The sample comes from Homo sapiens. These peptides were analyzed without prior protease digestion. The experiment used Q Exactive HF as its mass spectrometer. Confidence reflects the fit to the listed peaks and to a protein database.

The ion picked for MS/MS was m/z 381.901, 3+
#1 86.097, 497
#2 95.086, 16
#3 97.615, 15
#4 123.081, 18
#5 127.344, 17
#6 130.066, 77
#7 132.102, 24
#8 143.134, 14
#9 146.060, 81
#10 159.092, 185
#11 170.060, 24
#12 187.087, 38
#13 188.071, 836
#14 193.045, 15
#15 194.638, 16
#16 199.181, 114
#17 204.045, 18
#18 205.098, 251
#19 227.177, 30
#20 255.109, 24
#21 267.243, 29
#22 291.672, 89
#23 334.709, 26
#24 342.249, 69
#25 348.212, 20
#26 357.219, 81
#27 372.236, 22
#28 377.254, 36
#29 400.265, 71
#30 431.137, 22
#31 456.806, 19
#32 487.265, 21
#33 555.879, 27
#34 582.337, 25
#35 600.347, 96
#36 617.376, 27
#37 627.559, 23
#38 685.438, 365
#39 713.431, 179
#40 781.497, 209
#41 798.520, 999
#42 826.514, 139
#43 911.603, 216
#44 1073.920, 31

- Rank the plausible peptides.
  1) DRSKLILIW, 99%

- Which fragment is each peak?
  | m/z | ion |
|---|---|
| 798.520 | a7 |
| 86.097 | imm(L/I) |
| 685.438 | a6 |
| 205.098 | y1 |
| 159.092 | imm(W) |
| 713.431 | b6 |
| 826.514 | b7 |
| 600.347 | b5 |
| 291.672 | b5-H2O++ |
| 357.219 | b6++ |
| 187.087 | y1-H2O |
| 582.337 | b5-H2O |
| 255.109 | b2-NH3 |
| 372.236 | int RSK |
| 487.265 | b4 |
| 348.212 | b6-H2O++ |